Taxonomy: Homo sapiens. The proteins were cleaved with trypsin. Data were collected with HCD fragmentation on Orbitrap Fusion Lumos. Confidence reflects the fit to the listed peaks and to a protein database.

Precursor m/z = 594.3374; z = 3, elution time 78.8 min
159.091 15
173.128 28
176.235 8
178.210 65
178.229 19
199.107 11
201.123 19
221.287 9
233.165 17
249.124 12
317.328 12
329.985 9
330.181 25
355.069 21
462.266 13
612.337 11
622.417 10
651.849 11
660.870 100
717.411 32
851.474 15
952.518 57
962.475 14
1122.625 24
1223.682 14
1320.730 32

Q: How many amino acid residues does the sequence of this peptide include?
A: 15 residues.

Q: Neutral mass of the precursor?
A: Subtract 1.00728 from the m/z and multiply the result by 3: 1779.990 Da.

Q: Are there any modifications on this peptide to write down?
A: The answer is yes: a diglycine remnant of ubiquitin on K11.

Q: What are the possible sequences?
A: VTFLPTGITFK[+114.0429]SVTR (near certain, 99%)

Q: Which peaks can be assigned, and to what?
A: 173.128 a(2) | 199.107 internal PT | 201.123 b(2) | 249.124 internal TF | 330.181 b(3)-18 | 462.266 y(4) | 612.337 y(10)^2 | 651.849 b(11)-17^2 | 660.870 y(11)^2 | 717.411 y(12)^2 | 851.474 y(6) | 952.518 y(7) | 1122.625 y(9) | 1223.682 y(10) | 1320.730 y(11)

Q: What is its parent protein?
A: Junctional adhesion molecule A (F11R, Q9Y624), residues 87 to 101.

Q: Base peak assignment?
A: The annotation at m/z 660.870 is y(11)^2, which stands for the last 11 residues (PTGITFKSVTR), charge 2+.

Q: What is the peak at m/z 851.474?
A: Ion: y(6). m/z: 851.474. Corresponds to the last 6 residues (FKSVTR), charge 1+.

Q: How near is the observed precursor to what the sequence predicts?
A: The calculated m/z equals 594.3367; accordingly, the error equals +1.2 ppm.